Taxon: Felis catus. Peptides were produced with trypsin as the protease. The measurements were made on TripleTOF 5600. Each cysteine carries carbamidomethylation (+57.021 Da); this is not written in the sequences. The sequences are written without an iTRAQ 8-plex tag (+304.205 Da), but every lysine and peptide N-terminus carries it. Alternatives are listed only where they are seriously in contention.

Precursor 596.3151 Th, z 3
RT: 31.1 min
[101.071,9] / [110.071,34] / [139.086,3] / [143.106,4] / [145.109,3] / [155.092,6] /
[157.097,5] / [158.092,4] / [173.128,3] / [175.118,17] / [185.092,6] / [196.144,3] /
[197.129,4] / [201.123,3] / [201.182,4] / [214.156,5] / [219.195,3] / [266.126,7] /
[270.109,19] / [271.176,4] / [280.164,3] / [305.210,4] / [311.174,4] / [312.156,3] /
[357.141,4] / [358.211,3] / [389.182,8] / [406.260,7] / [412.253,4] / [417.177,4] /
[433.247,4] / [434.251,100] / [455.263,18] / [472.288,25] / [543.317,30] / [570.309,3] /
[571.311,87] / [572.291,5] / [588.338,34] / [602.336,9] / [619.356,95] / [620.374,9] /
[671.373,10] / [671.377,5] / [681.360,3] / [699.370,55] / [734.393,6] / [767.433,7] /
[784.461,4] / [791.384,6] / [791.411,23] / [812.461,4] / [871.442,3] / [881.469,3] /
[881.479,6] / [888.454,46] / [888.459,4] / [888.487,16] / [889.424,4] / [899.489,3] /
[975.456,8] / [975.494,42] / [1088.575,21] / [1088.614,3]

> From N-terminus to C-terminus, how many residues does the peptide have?
Peptide length = 13 residues.

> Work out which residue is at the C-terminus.
It is arginine (R).

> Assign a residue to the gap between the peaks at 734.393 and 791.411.
Difference 57.018, in line with glycine (G) (residue mass 57.021).

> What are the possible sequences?
EHQISPGDFPSLR [confident, 99%]

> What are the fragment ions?
Q immonium 101.071, H immonium 110.071, SP-CO internal 157.097, y1-NH3 158.092, IS-CO internal 173.128, y1 175.118, SP internal 185.092, IS internal 201.123, HQ internal 266.126, PGD internal 270.109, y2-NH3 271.176, SPGD internal 357.141, y3-NH3 358.211, a1 406.260, PGDF internal 417.177, b1 434.251, y4-NH3 455.263, y4 472.288, a2 543.317, b2 571.311, y5-NH3 602.336, y5 619.356, a3 671.377, b3-H2O 681.360, b3 699.370, y6 734.393, a4 784.461, y7 791.411, b4 812.461, y8-NH3 871.442, b5-H2O 881.479, y8 888.459, b5 899.489, y9 975.494, y10 1088.575

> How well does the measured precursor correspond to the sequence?
Theoretical m/z 596.3178; mass error -4.6 ppm.

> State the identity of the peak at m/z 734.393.
At m/z 734.393 the ion is y6, which denotes the last 6 residues (DFPSLR), charge 1+.

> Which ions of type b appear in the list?
b1, b2, b3, b4 and b5.

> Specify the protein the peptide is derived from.
EH domain-containing protein 1 (MAP4K2, A0ABI8AQW1), residues 359 to 371.